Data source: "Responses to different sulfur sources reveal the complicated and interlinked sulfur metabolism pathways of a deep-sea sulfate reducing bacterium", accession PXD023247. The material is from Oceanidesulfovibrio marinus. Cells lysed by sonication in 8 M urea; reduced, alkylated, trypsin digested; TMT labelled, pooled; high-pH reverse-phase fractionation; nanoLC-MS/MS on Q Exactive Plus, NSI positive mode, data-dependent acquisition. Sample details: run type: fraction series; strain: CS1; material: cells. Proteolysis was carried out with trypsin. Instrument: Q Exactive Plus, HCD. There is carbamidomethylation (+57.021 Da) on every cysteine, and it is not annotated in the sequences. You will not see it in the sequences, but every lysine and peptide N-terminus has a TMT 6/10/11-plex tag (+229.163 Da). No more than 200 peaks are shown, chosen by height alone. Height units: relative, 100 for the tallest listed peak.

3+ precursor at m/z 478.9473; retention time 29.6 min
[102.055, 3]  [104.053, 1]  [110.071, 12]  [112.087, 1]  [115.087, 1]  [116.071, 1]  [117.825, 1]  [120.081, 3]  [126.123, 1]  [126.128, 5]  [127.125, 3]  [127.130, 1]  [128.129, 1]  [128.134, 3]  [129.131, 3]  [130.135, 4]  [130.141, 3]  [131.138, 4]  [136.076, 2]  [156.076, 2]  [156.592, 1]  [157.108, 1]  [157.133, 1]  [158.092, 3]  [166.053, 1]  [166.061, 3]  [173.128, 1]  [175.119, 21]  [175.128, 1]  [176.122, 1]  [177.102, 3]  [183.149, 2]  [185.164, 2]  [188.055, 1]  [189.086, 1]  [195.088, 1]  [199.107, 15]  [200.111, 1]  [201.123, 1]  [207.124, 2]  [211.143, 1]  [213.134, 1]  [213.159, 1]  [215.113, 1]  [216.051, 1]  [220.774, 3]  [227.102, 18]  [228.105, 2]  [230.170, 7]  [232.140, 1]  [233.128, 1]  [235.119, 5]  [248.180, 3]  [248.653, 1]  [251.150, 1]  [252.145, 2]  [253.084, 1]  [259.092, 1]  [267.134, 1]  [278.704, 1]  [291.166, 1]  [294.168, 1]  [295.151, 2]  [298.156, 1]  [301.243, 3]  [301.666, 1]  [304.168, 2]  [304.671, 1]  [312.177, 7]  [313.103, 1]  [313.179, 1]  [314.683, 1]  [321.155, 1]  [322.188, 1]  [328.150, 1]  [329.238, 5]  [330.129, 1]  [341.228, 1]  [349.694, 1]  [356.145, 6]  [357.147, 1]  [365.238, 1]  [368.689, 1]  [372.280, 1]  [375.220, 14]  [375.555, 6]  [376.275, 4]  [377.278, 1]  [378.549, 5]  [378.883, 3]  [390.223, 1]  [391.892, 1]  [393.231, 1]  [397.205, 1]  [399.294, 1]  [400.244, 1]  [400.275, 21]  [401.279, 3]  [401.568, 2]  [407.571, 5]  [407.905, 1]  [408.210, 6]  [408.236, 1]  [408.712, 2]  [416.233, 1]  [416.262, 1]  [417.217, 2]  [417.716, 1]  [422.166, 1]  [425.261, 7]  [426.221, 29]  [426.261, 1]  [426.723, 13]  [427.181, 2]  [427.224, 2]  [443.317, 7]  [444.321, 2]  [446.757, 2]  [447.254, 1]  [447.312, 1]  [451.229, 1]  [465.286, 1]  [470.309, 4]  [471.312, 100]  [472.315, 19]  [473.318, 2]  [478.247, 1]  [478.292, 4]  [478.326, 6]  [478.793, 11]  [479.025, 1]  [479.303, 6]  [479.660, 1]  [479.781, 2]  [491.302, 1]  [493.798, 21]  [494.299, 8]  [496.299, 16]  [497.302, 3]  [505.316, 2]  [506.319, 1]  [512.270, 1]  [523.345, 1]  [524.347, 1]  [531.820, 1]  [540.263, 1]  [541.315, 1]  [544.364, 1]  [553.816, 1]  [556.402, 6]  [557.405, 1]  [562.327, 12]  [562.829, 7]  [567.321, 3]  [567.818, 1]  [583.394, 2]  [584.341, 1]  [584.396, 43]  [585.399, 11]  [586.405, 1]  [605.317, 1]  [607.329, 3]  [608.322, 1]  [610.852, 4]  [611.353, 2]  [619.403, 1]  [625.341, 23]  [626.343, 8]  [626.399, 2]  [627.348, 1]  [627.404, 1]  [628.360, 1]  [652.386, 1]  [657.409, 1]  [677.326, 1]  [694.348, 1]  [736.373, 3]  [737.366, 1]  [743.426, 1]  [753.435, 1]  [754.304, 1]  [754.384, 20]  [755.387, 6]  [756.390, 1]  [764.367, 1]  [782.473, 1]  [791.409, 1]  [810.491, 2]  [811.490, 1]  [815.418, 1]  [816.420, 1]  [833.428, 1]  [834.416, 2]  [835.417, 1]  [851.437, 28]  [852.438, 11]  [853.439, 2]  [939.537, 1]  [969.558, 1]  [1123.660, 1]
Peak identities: 175.119 (y1 +R), 312.177 (y2 +H), 156.592 (y2^2+), 425.261 (y3 +L), 213.134 (y3^2+), 496.299 (y4 +A), 248.653 (y4^2+), 625.341 (y5 +E), 754.384 (y6 +E), 851.437 (y7 +P), 426.221 (y7^2+), 329.238 (b1 +V), 400.275 (b2 +A), 471.312 (b3 +A), 584.396 (b4 +I), 810.491 (b6 +PE), 939.537 (b7 +E), 1123.660 (b9 +AL), 157.108 (y1-H2O), 158.092 (y1-NH3), 294.168 (y2-H2O), 295.151 (y2-NH3), 607.329 (y5-H2O), 304.168 (y5-H2O^2+), 736.373 (y6-H2O), 368.689 (y6-H2O^2+), 833.428 (y7-H2O), 834.416 (y7-NH3), 417.217 (y7-H2O^2+), 301.243 (a1), 372.280 (a2), 443.317 (a3), 556.402 (a4), 183.149 (int(IP-CO)), 199.107 (int(PE-CO)), 211.143 (int(IP)), 227.102 (int(PE)), 251.150 (int(LH)), 259.092 (int(EE)), 322.188 (int(ALH)), 330.129 (int(EEA)), 356.145 (int(PEE)), 427.181 (int(PEEA)), 451.229 (int(EALH)), 540.263 (int(PEEAL)), 677.326 (int(PEEALH)), 102.055 (Imm-E), 110.071 (Imm-H), 112.087 (Imm-R-NH3), 230.170 (tag ion), 126.123 (reporter), 126.128 (reporter), 127.125 (reporter), 127.130 (reporter), 128.129 (reporter), 128.134 (reporter), 129.131 (reporter), 130.135 (reporter), 130.141 (reporter), 131.138 (reporter), 176.122 (y1 13C), 200.111 (int(PE-CO) 13C), 228.105 (int(PE) 13C), 304.671 (y5-H2O^2+ 13C), 313.179 (y2 13C), 357.147 (int(PEE) 13C), 401.279 (b2 13C), 417.716 (y7-H2O^2+ 13C), 426.261 (y3 13C), 426.723 (y7^2+ 13C), 427.224 (y7^2+ 13C2), 444.321 (a3 13C), 472.315 (b3 13C), 473.318 (b3 13C2), 497.302 (y4 13C), 557.405 (a4 13C), 585.399 (b4 13C), 586.405 (b4 13C2), 626.343 (y5 13C), 627.348 (y5 13C2), 755.387 (y6 13C), 756.390 (y6 13C2), 811.490 (b6 13C), 835.417 (y7-NH3 13C), 852.438 (y7 13C), 853.439 (y7 13C2)
Leading candidate: VAAIPEEALHR
Probability correct: 99%
Mods: only the fixed ones | Precursor mass error: +0.5 ppm | Bond coverage: 10 of 10 | Neutral mass: 1433.820 Da | Cleavage: one end was not made by the enzyme